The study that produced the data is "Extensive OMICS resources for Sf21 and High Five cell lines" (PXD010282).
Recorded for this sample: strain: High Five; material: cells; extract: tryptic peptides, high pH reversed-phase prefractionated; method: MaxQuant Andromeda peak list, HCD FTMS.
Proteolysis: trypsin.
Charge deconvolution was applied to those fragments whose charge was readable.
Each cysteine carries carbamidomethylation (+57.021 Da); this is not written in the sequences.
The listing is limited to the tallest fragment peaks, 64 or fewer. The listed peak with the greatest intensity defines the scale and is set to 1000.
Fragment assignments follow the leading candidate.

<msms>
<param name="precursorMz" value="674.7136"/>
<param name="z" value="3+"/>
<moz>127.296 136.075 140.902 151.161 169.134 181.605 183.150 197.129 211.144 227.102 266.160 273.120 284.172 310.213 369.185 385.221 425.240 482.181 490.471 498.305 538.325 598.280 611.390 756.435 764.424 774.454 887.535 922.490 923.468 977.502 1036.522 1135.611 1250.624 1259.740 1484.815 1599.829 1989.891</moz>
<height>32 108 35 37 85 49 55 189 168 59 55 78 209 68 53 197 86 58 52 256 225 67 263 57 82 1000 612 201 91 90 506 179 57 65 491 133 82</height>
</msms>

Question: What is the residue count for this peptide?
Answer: 18 amino acid residues.

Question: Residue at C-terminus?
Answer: Residue: lysine (K).

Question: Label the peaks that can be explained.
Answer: {"y2 +HK": 284.172, "y3 +T": 385.221, "y4 +L": 498.305, "y5 +I": 611.390, "y6 +Y": 774.454, "y7 +L": 887.535, "y13": 1484.815, "y14 +D": 1599.829, "b2 +LP": 211.144, "b3 +V": 310.213, "b5 +ID": 538.325, "b7 +PE": 764.424, "b9 +TG": 922.490, "b10 +N": 1036.522, "b11 +V": 1135.611, "y2-H2O": 266.160, "y6-H2O": 756.435, "a2": 183.150, "PV-CO internal": 169.134, "PV internal": 197.129, "PE internal": 227.102, "TGN internal": 273.120, "PVID internal": 425.240, "PETGNV internal": 598.280, "Y immonium": 136.075}

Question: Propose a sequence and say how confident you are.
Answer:
#1 LPVIDPETGNVLYILTHK (confidence 99%)

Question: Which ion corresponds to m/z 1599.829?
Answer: m/z: 1599.829 | Ion: y14 | Description: the last 14 residues (DPETGNVLYILTHK), charge 1+

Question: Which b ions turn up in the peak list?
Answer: b2, b3, b5, b7, b9, b10 and b11.

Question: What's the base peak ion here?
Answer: You are looking at y6 at m/z 774.454, which corresponds to the last 6 residues (YILTHK), charge 1+.